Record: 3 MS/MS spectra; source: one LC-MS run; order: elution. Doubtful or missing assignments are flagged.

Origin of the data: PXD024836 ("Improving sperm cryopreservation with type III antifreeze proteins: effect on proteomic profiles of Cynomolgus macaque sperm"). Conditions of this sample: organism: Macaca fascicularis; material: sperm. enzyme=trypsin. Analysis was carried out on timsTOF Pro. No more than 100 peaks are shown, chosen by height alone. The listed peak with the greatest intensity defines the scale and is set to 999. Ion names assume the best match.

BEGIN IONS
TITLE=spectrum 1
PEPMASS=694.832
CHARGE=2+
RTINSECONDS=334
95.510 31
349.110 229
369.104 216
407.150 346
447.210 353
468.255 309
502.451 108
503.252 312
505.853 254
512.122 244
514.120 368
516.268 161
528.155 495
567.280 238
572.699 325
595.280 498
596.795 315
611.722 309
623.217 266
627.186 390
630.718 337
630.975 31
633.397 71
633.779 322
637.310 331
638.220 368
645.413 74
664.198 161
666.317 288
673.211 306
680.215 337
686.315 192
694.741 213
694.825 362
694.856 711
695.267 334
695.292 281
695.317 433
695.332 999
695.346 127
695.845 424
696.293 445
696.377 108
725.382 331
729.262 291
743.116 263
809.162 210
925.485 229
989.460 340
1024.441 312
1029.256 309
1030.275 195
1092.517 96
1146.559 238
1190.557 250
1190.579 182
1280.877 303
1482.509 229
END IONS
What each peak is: no ion series assigned
Possible sequences: no reliable match

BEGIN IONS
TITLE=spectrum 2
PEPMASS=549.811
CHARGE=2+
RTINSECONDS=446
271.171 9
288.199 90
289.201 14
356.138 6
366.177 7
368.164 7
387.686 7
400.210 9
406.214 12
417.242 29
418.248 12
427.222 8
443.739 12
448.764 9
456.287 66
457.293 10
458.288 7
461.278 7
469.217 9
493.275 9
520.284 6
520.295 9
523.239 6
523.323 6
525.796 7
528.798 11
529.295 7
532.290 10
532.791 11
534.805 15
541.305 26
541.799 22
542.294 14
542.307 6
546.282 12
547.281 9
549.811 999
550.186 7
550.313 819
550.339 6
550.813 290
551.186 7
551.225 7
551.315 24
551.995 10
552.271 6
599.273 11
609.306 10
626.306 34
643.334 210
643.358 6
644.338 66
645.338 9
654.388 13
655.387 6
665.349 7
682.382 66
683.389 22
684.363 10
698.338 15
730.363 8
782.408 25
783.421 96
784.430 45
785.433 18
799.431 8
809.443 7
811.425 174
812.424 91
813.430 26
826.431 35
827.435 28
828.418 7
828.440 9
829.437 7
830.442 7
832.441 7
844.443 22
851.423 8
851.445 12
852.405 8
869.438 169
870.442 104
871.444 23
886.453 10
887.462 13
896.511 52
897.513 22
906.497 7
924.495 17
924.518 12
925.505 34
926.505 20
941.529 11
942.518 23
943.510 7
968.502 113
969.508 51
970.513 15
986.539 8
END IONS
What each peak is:
288.199	y2+
417.242	y3+
546.282	y4+
643.334	y5+
799.431	y6+
886.453	y7+
443.739	y7++
493.275	y8++
456.287	b4+
682.382	b6+
811.425	b7+
406.214	b7++
924.518	b8+
271.171	y2-NH3+
400.210	y3-NH3+
626.306	y5-NH3+
782.408	y6-NH3+
869.438	y7-NH3+
968.502	y8-NH3+
665.349	b6-NH3+
906.497	b8-H2O+
654.388	a6+
896.511	a8+
541.305	p-NH3++
549.811	p++
289.201	y2+ isotope
418.248	y3+ isotope
457.293	b4+ isotope
550.313	p++ isotope
550.813	p++ 2nd isotope
551.315	p++ 3rd isotope
644.338	y5+ isotope
645.338	y5+ 2nd isotope
655.387	a6+ isotope
683.389	b6+ isotope
812.424	b7+ isotope
813.430	b7+ 2nd isotope
870.442	y7-NH3+ isotope
871.444	y7-NH3+ 2nd isotope
897.513	a8+ isotope
969.508	y8-NH3+ isotope
970.513	y8-NH3+ 2nd isotope
Possible sequences:
- IVSRPEELR, probability 99%
Explained intensity: 83%; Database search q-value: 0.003

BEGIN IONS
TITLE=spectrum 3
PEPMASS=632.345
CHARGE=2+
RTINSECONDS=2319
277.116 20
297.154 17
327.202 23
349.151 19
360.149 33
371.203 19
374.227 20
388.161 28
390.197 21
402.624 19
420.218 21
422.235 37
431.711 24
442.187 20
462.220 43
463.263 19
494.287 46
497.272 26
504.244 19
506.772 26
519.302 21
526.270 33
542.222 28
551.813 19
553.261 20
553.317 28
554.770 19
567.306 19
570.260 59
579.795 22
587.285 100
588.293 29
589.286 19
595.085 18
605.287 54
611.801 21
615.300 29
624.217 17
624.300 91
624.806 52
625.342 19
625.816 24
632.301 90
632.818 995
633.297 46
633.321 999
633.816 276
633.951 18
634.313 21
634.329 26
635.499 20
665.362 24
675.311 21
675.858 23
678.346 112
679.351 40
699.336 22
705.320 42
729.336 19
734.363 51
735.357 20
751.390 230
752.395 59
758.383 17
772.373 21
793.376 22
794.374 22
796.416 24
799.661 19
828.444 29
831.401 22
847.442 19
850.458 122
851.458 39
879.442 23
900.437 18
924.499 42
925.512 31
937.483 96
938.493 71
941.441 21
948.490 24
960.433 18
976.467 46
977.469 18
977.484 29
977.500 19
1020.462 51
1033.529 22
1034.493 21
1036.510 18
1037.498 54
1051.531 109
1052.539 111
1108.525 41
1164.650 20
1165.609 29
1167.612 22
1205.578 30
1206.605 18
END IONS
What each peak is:
494.287	y4+
751.390	y6+
850.458	y7+
937.483	y8+
1051.531	y9+
526.270	y9++
327.202	b3+
734.363	y6-NH3+
1033.529	y9-H2O+
900.437	b8-NH3+
390.197	int. EFI
504.244	int. VQEF
752.395	y6+ isotope
851.458	y7+ isotope
938.493	y8+ isotope
1052.539	y9+ isotope
Possible sequences:
- VLNSVQEFISK, probability 80%
Looks chimeric with: RAPFDLFENR/2 at m/z 632.82, with b5+ 587.285, y5+ 678.346, y6+ 793.376, b7+ 847.442, y8+ 1037.498, y9+ 1108.525